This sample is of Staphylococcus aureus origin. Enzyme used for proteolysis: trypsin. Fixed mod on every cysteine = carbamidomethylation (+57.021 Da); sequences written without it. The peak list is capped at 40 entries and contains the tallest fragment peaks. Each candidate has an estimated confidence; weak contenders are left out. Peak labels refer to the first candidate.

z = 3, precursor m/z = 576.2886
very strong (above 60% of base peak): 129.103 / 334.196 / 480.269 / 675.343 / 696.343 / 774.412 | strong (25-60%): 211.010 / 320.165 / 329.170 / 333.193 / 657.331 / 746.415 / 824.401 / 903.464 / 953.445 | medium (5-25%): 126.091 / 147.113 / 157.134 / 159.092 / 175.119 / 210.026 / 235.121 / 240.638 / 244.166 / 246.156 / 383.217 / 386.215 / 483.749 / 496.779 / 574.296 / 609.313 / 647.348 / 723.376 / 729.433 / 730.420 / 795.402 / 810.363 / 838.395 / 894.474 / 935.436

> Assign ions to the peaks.
ion	m/z
y1	175.119
y2	246.156
y3	383.217
y4	480.269
y4^2	240.638
y5	609.313
y6	696.343
y7	824.401
y8	953.445
b3	386.215
b5	574.296
b6	675.343
b7	774.412
y8-18	935.436
b6-18	657.331
b6-18^2	329.170
a6	647.348
a7	746.415
int PH	235.121

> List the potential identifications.
RTQSTTVEQSEPHAR
Assignment confidence: very strong